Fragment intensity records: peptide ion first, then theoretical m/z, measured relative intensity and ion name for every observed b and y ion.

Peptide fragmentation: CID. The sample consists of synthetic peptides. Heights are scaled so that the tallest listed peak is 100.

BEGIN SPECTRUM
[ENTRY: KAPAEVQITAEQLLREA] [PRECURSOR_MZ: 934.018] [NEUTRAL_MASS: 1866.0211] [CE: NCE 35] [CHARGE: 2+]
| m/z (Th) | height | Annotation |
| ----- | ----- | ----- |
| 297.192 | 1 | b3 |
| 368.229 | 1 | b4 |
| 375.199 | 19 | y3 |
| 419.245 | 1 | b8^2+ |
| 465.256 | 1 | y8^2+ |
| 488.283 | 14 | y4 |
| 497.272 | 6 | b5 |
| 505.287 | 1 | b10^2+ |
| 572.322 | 1 | y10^2+ |
| 596.340 | 10 | b6 |
| 601.367 | 11 | y5 |
| 636.351 | 1 | y11^2+ |
| 685.886 | 1 | y12^2+ |
| 690.380 | 1 | b13^2+ |
| 724.399 | 7 | b7 |
| 729.425 | 26 | y6 |
| 750.407 | 2 | y13^2+ |
| 824.973 | 43 | b15^2+ |
| 834.452 | 100 | y15^2+ |
| 837.483 | 17 | b8 |
| 858.468 | 23 | y7 |
| 869.970 | 34 | y16^2+ |
| 889.494 | 42 | b16^2+ |
| 929.505 | 4 | y8 |
| 938.531 | 1 | b9 |
| 1009.568 | 6 | b10 |
| 1030.553 | 75 | y9 |
| 1138.610 | 10 | b11 |
| 1143.637 | 40 | y10 |
| 1266.669 | 4 | b12 |
| 1271.695 | 50 | y11 |
| 1370.764 | 28 | y12 |
| 1379.753 | 5 | b13 |
| 1492.837 | 6 | b14 |
| 1499.806 | 9 | y13 |
| 1570.844 | 3 | y14 |
| 1667.896 | 14 | y15 |
| 1738.933 | 2 | y16 |
END SPECTRUM

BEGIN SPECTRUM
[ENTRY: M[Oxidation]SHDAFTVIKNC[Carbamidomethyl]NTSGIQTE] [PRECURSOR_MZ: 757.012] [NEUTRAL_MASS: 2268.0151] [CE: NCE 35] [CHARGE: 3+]
| m/z (Th) | height | Annotation |
| ----- | ----- | ----- |
| 235.075 | 1 | b2 |
| 244.084 | 1 | b4^2+ |
| 249.108 | 9 | y2 |
| 279.602 | 1 | b5^2+ |
| 353.137 | 2 | b6^2+ |
| 372.134 | 1 | b3 |
| 377.167 | 14 | y3 |
| 453.195 | 3 | b8^2+ |
| 487.161 | 2 | b4 |
| 490.251 | 3 | y4 |
| 509.737 | 4 | b9^2+ |
| 547.272 | 7 | y5 |
| 558.198 | 2 | b5 |
| 573.784 | 7 | b10^2+ |
| 626.285 | 9 | y11^2+ |
| 630.806 | 3 | b11^2+ |
| 634.304 | 10 | y6 |
| 705.266 | 7 | b6 |
| 710.821 | 15 | b12^2+ |
| 732.362 | 5 | y13^2+ |
| 735.352 | 16 | y7 |
| 806.314 | 1 | b7 |
| 818.366 | 21 | b14^2+ |
| 849.395 | 9 | y8 |
| 861.882 | 19 | b15^2+ |
| 890.393 | 16 | b16^2+ |
| 891.938 | 6 | y16^2+ |
| 905.382 | 12 | b8 |
| 946.935 | 100 | b17^2+ |
| 949.452 | 5 | y17^2+ |
| 1017.981 | 3 | y18^2+ |
| 1018.466 | 18 | b9 |
| 1061.488 | 15 | b19^2+ |
| 1061.497 | 15 | y19^2+ |
| 1123.468 | 9 | y10 |
| 1146.561 | 2 | b10 |
| 1251.563 | 3 | y11 |
| 1260.604 | 1 | b11 |
| 1364.647 | 1 | y12 |
END SPECTRUM

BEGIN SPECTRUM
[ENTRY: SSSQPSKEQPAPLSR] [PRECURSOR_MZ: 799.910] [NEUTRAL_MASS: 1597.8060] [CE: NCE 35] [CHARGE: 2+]
| m/z (Th) | height | Annotation |
| ----- | ----- | ----- |
| 262.103 | 2 | b3 |
| 262.151 | 2 | y2 |
| 375.235 | 1 | y3 |
| 390.162 | 3 | b4 |
| 416.196 | 1 | b8^2+ |
| 472.288 | 33 | y4 |
| 480.225 | 1 | b9^2+ |
| 487.215 | 1 | b5 |
| 513.291 | 6 | y9^2+ |
| 528.751 | 1 | b10^2+ |
| 543.325 | 6 | y5 |
| 556.807 | 4 | y10^2+ |
| 564.270 | 1 | b11^2+ |
| 574.247 | 2 | b6 |
| 605.333 | 64 | y11^2+ |
| 612.796 | 1 | b12^2+ |
| 640.378 | 91 | y6 |
| 669.338 | 3 | b13^2+ |
| 669.362 | 3 | y12^2+ |
| 702.342 | 4 | b7 |
| 712.854 | 26 | b14^2+ |
| 712.878 | 26 | y13^2+ |
| 756.394 | 6 | y14^2+ |
| 768.436 | 48 | y7 |
| 831.384 | 18 | b8 |
| 897.479 | 53 | y8 |
| 959.443 | 29 | b9 |
| 1025.574 | 13 | y9 |
| 1056.496 | 2 | b10 |
| 1112.606 | 13 | y10 |
| 1127.533 | 15 | b11 |
| 1209.659 | 100 | y11 |
| 1224.585 | 1 | b12 |
| 1337.670 | 3 | b13 |
| 1337.717 | 3 | y12 |
| 1424.702 | 4 | b14 |
| 1424.749 | 4 | y13 |
END SPECTRUM

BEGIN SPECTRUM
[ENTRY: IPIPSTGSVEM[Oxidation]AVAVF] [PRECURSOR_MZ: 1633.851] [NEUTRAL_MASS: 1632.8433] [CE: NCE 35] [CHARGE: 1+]
| m/z (Th) | height | Annotation |
| ----- | ----- | ----- |
| 609.361 | 1 | b6 |
| 653.333 | 1 | y6 |
| 666.382 | 1 | b7 |
| 753.414 | 1 | b8 |
| 782.375 | 1 | y7 |
| 852.483 | 5 | b9 |
| 981.525 | 8 | b10 |
| 1025.497 | 1 | y10 |
| 1126.545 | 1 | y11 |
| 1128.561 | 6 | b11 |
| 1199.598 | 9 | b12 |
| 1213.577 | 1 | y12 |
| 1298.666 | 38 | b13 |
| 1310.630 | 36 | y13 |
| 1369.703 | 25 | b14 |
| 1423.714 | 4 | y14 |
| 1468.772 | 100 | b15 |
| 1520.766 | 2 | y15 |
END SPECTRUM

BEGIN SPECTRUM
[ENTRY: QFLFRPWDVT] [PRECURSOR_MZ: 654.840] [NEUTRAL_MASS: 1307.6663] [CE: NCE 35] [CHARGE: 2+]
| m/z (Th) | height | Annotation |
| ----- | ----- | ----- |
| 219.134 | 3 | y2 |
| 276.134 | 5 | b2 |
| 334.161 | 1 | y3 |
| 346.698 | 1 | b5^2+ |
| 387.201 | 1 | y6^2+ |
| 389.218 | 8 | b3 |
| 395.224 | 1 | b6^2+ |
| 460.735 | 1 | y7^2+ |
| 488.264 | 1 | b7^2+ |
| 517.277 | 2 | y8^2+ |
| 520.240 | 3 | y4 |
| 536.287 | 3 | b4 |
| 545.777 | 7 | b8^2+ |
| 595.311 | 100 | b9^2+ |
| 617.293 | 20 | y5 |
| 692.388 | 9 | b5 |
| 773.394 | 17 | y6 |
| 789.441 | 1 | b6 |
| 920.462 | 13 | y7 |
| 975.520 | 3 | b7 |
| 1033.547 | 14 | y8 |
| 1090.547 | 4 | b8 |
| 1180.615 | 1 | y9 |
| 1189.615 | 1 | b9 |
END SPECTRUM